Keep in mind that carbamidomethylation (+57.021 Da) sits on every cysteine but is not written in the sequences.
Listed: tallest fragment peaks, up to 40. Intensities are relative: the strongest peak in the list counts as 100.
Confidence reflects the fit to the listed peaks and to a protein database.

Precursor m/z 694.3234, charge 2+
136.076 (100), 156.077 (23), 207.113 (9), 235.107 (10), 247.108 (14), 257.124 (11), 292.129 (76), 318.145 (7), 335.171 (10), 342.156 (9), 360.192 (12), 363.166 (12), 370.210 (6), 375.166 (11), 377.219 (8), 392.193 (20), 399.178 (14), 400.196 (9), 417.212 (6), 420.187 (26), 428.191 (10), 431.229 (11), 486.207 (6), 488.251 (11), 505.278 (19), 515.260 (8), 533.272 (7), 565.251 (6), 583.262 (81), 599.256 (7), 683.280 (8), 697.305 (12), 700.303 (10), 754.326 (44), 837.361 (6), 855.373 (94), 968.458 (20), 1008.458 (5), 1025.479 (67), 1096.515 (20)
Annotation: 156.077 -> y1, 342.156 -> y2, 399.178 -> y3, 486.207 -> y4, 583.262 -> y5, 697.305 -> y6, 754.326 -> y7, 855.373 -> y8, 428.191 -> y8^2, 968.458 -> y9, 1025.479 -> y10, 1096.515 -> y11, 292.129 -> b3, 363.166 -> b4, 420.187 -> b5, 533.272 -> b6, 565.251 -> y5-18, 837.361 -> y8-18, 1008.458 -> y10-17, 515.260 -> b6-18, 335.171 -> a4, 392.193 -> a5, 505.278 -> a6, 207.113 -> int. AY-28, 235.107 -> int. AY, 136.076 -> imm Y
Rank 1: GAYAGITGNPSGWH (prob. 0.99)
Elemental formula: C62H86N18O19
Theoretical neutral mass: 1386.6317 Da
Source protein: Vasculin-like protein 1 (GPBP1L1, Q9HC44)
Taxon: Homo sapiens
Measured neutral mass: 1386.632 Da

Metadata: Sample from Homo sapiens. The fragments were produced by HCD.